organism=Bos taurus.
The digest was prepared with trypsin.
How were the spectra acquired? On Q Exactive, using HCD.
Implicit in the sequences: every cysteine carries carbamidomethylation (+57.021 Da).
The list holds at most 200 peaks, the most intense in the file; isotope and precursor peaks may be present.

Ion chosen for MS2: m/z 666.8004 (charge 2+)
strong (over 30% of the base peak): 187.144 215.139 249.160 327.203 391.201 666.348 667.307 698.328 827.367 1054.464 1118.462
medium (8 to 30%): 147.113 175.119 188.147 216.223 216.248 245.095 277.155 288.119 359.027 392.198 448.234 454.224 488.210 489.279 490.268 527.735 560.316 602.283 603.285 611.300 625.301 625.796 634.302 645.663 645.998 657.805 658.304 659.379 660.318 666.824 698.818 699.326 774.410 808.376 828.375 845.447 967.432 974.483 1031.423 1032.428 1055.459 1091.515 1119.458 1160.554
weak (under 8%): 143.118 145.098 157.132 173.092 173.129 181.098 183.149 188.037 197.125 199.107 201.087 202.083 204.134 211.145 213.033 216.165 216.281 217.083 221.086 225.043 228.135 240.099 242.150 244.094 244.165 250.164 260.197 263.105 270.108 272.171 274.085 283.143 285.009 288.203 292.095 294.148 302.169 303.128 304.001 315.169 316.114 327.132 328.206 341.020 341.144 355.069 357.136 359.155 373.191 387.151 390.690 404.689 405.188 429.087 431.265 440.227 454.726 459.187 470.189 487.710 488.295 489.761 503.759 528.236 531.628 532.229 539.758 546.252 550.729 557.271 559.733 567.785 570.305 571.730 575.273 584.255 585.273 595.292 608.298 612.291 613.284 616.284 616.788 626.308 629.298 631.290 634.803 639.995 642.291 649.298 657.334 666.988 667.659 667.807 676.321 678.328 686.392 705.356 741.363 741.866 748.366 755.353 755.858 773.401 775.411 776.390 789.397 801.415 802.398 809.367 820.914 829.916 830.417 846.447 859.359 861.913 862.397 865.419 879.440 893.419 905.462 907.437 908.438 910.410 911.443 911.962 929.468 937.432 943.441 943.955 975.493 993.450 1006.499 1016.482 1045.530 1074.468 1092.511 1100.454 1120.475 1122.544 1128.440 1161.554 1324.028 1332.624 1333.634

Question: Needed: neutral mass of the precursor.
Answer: 1331.586 Da, the result of (m/z minus 1.00728) times 2.

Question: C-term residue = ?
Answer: R (arginine).

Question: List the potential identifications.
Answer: TLSGM(+15.99)ESYCIR
Chance of being right: 99%

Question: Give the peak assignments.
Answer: a2 (187.144) | y9 (1118.462) | y9-CH4SO (1054.464) | b2 (215.139) | y5 (698.328) | y6 (827.367) | y9+i (1119.458) | y5+i (699.326) | y9-CH4SO+i (1055.459) | y8 (1031.423) | y4 (611.300) | y3 (448.234) | b7-CH4SO (658.304) | y6+i (828.375) | y1 (175.119) | y8+i (1032.428) | y8-CH4SO (967.432) | b5-H2O (488.210) | y9-CH4SO²⁺ (527.735) | a2+i (188.147) | y6-H2O (809.367) | y2 (288.203) | y9-H2O²⁺ (550.729) | y7-CH4SO (910.410) | y7²⁺ (487.710) | int(SGM(+15.99)) (292.095) | y9-CH4SO²⁺+i (528.236) | y9²⁺ (559.733) | b3 (302.169) | y10²⁺+i (616.788) | y9-H2O (1100.454) | y10²⁺ (616.284) | p-CH4SO²⁺ (634.803) | int(SGM(+15.99)-H2O) (274.085) | b2-H2O (197.125)
Probably co-isolated: LYEQHHVVQDM(+15.99)LVPM(+15.99)K, charge 3, m/z 666.99; its peaks: y1 (147.113) | b2 (277.155) | y2 (294.148) | y3 (391.201) | y4 (490.268) | b6 (808.376) | y7 (865.419) | b7 (907.437)